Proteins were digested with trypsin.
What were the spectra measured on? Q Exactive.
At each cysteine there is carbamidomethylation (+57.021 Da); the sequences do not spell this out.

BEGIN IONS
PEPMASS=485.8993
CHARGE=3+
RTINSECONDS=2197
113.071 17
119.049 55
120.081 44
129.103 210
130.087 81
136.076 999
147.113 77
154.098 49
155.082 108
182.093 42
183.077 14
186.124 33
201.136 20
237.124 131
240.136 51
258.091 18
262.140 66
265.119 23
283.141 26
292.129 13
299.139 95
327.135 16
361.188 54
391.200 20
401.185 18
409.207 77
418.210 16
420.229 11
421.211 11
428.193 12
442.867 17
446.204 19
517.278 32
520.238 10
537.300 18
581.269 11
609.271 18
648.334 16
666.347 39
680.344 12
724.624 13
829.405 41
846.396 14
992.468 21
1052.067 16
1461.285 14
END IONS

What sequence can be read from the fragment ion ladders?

A precursor at m/z 485.8993 with charge 3+ means a neutral mass of 1454.676 Da.

y ions read from the C-terminal end; the starting point is water plus a proton (19.018):
y1 147.113: +128.095 = K
y2 262.140: +115.027 = D
y3 409.207: +147.067 = F
y4 537.300: +128.093 = K
y5 666.347: +129.047 = E
y6 829.405: +163.058 = Y
y7 992.468: +163.063 = Y
What is left from the last y ion to MH+: 463.22 = a gap, left open

Together the steps give [gap 463.22]YYEKFDK, with each open stretch written as its mass.

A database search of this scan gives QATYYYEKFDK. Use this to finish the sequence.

QATY weighs 463.207, for the gap of 463.22.
Whole peptide: calculated 1454.672 Da, measured 1454.676.

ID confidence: very high, 99%
What each peak is:
147.113  y1
262.140  y2
409.207  y3
537.300  y4
666.347  y5
829.405  y6
992.468  y7
129.103  y1-H2O
130.087  y1-NH3
391.200  y3-H2O
648.334  y5-H2O
182.093  b2-H2O
183.077  b2-NH3
283.141  b3-H2O
446.204  b4-H2O
609.271  b5-H2O
237.124  int. TY-CO
265.119  int. TY
299.139  int. YY-CO
327.135  int. YY
520.238  int. EKFD
120.081  imm F
136.076  imm Y